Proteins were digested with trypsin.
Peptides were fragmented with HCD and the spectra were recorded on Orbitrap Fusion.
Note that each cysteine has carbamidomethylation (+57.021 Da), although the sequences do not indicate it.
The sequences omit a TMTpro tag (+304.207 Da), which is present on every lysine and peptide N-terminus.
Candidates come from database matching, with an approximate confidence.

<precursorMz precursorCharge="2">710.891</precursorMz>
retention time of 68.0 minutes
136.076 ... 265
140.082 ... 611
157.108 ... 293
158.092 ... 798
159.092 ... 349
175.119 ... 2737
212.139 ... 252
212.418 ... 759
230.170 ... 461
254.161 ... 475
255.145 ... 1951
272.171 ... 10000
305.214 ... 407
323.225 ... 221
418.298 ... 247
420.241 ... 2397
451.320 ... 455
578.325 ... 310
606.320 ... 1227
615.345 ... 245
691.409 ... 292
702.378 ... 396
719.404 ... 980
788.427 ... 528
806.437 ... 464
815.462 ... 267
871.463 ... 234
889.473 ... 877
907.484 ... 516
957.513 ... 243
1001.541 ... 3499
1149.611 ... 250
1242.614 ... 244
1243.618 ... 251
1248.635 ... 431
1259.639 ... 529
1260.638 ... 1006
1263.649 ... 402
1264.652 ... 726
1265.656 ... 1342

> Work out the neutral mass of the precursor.
1419.767 Da, i.e. (m/z − 1.00728) × 2.

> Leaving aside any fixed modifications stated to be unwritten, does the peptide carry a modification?
No modification to report.

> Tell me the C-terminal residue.
Arginine, R.

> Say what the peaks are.
y_1-H2O 157.108; y_1-NH3 158.092; imm(W) 159.092; y_1 175.119; y_2-H2O 254.161; y_2-NH3 255.145; y_2 272.171; tag ion 305.214; b_1 420.241; a_2 578.325; b_2 606.320; y_5 615.345; a_3 691.409; y_6 702.378; b_3 719.404; b_4-H2O 788.427; b_4 806.437; y_7 815.462; b_5-H2O 889.473; b_5 907.484; y_8 1001.541; b_7 1149.611

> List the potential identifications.
DWLSTLEPR
ID confidence: 0.99
Lower-ranked matches: none

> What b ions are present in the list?
b1, b2, b3, b4, b5 and b7.

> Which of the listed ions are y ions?
y1, y2, y5, y6, y7 and y8.

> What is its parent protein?
Vacuolar protein sorting-associated protein 51 homolog (Vps51, A6HZC7), residues 599 to 607.

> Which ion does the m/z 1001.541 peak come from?
At m/z 1001.541: y_8, corresponding to the last 8 residues (WLSTLEPR), charge 1+.